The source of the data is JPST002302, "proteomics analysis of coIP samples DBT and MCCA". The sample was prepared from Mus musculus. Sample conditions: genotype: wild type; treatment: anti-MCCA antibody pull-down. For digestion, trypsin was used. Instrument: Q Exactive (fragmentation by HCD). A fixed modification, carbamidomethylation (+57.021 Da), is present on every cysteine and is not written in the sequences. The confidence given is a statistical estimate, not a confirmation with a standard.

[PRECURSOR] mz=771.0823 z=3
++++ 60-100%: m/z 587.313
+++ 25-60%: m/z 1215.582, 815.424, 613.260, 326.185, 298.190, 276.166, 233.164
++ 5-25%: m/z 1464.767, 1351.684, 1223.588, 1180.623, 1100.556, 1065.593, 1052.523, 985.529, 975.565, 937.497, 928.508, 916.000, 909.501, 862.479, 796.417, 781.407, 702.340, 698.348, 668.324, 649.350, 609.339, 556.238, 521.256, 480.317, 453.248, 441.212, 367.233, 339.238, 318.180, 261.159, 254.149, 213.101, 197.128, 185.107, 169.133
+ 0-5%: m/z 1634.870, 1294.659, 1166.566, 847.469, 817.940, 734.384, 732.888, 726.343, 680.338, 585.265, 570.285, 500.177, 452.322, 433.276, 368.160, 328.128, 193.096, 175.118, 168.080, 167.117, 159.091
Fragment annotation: {"y4": 433.276, "y6 +SE": 649.350, "y7 +F": 796.417, "y8 +L": 909.501, "y10 +GV": 1065.593, "y11 +N(deam)": 1180.623, "y12 +N": 1294.659, "y13 +G": 1351.684, "y14 +I": 1464.767, "y14++": 732.888, "y16 +GI": 1634.870, "y16++": 817.940, "y18++ +PV": 916.000, "b2 +IF": 261.159, "b3 +G": 318.180, "b7": 734.384, "b8 +I": 847.469, "a2": 233.164, "internal-PVG": 254.149, "internal-PVGI": 367.233, "internal-FGY": 368.160, "internal-PVGII": 480.317}
Plausible peptides:
1. IFGYPVGIIGNN(deam)GVLFSESAKK - firm
Elemental formula: C108H167N25O31
Calculated mass: 2310.2260 Da
Error: -0.4 ppm
Matched intensity: 27%
Protein's organism: Mus musculus
Precursor neutral mass: 2310.225 Da
Stretches of unproven order: I1-F2, P5-V6, G13-V14, S17-E18, S19-K22